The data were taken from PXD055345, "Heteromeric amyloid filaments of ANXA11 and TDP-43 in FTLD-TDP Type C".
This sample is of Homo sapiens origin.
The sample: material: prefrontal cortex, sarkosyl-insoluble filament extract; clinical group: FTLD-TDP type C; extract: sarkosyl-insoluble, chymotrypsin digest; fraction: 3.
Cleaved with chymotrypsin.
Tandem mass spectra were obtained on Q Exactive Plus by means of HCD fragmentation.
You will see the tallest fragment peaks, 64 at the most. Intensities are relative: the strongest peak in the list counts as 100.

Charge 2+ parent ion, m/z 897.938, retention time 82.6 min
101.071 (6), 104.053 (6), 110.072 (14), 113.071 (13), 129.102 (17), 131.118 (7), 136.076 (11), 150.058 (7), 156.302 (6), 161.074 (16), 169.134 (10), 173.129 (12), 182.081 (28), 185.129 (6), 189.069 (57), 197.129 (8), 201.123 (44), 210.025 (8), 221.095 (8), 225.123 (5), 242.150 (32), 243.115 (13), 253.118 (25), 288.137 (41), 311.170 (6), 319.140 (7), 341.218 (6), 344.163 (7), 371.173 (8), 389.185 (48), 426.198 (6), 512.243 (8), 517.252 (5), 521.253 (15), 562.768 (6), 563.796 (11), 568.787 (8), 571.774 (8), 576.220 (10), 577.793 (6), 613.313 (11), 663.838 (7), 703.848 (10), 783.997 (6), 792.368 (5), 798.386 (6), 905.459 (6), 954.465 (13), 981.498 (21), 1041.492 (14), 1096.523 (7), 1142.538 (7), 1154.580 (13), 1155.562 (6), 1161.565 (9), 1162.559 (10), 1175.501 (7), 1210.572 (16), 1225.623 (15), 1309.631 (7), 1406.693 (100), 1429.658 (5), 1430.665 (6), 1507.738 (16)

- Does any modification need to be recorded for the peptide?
  No.

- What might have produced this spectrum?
  GMVTPVNDLRGSDSIAY
Assignment confidence: near certain, 99%

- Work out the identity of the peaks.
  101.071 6 unknown
104.053 6 imm M
110.072 14 unknown
113.071 13 unknown
129.102 17 unknown
131.118 7 unknown
136.076 11 imm Y
150.058 7 unknown
156.302 6 unknown
161.074 16 a2
169.134 10 int PV-CO
173.129 12 int VT-CO
182.081 28 y1
185.129 6 int IA
189.069 57 b2
197.129 8 int PV
201.123 44 int VT
210.025 8 unknown
221.095 8 unknown
225.123 5 unknown
242.150 32 unknown
243.115 13 unknown
253.118 25 y2
288.137 41 b3
311.170 6 int PVN
319.140 7 unknown
341.218 6 unknown
344.163 7 unknown
371.173 8 b4-H2O
389.185 48 b4
426.198 6 y8-NH3 2+
512.243 8 unknown
517.252 5 unknown
521.253 15 unknown
562.768 6 unknown
563.796 11 unknown
568.787 8 unknown
571.774 8 unknown
576.220 10 unknown
577.793 6 unknown
613.313 11 unknown
663.838 7 unknown
703.848 10 y13 2+
783.997 6 unknown
792.368 5 unknown
798.386 6 unknown
905.459 6 unknown
954.465 13 unknown
981.498 21 y9
1041.492 14 unknown
1096.523 7 y10
1142.538 7 unknown
1154.580 13 unknown
1155.562 6 unknown
1161.565 9 unknown
1162.559 10 unknown
1175.501 7 unknown
1210.572 16 y11
1225.623 15 unknown
1309.631 7 y12
1406.693 100 y13
1429.658 5 unknown
1430.665 6 unknown
1507.738 16 y14

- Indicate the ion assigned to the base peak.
  m/z: 1406.693 | Ion: y13 | Description: the last 13 residues (PVNDLRGSDSIAY), charge 1+

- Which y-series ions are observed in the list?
  y1, y2, y9, y10, y11, y12, y13 and y14.

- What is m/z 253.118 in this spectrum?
  The annotation at m/z 253.118 is y2, which stands for the last 2 residues (AY), charge 1+.

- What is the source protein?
  Alpha-adducin (ADD1, P35611), residues 122 to 138.